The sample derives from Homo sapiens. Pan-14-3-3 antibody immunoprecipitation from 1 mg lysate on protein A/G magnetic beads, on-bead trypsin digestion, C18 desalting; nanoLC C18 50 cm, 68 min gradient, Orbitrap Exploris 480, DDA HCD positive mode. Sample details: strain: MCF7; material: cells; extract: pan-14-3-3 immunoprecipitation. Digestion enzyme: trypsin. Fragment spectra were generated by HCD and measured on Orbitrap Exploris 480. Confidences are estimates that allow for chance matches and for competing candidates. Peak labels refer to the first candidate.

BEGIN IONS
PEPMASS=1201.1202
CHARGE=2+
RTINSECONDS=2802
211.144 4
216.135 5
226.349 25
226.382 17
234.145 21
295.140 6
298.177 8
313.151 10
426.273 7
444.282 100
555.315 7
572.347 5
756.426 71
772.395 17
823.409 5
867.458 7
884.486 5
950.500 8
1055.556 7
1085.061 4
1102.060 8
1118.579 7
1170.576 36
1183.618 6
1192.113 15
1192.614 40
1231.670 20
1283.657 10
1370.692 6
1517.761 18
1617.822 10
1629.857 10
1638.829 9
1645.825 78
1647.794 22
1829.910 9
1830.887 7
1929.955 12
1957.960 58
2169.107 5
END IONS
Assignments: 211.144 internal PL | 216.135 y2-H2O | 234.145 y2 | 295.140 internal QPS-H2O | 298.177 internal PLS | 313.151 internal QPS | 426.273 y4-H2O | 444.282 y4 | 555.315 y5-NH3 | 572.347 y5 | 756.426 y7 | 772.395 b8 | 823.409 b16++ | 867.458 y8-NH3 | 884.486 y8 | 950.500 y18++ | 1055.556 b11 | 1102.060 y21++ | 1118.579 y10 | 1170.576 b12 | 1192.113 precursor-H2O++ | 1192.614 precursor-NH3++ | 1231.670 y11 | 1283.657 b13 | 1370.692 b14 | 1517.761 b15 | 1617.822 a16 | 1629.857 y15 | 1645.825 b16 | 1829.910 b18 | 1957.960 b19
Top candidate: VVSSEGGRPSVDLSFQPSQPLSK
Posterior probability: 99%
Alternative assignments: none in contention
Monoisotopic mass: 2400.2285 Da; Precursor mass error: -1.1 ppm; Matched intensity: 85%; Bond coverage: 12 of 22; Source protein: Tuberin (TSC2, P49815); Species: Homo sapiens; Neutral mass: 2400.226 Da; Order not fixed by the main ion series: S3-E5, G6-R8, P9-V11, P17-S18, P20-L21, S22-K23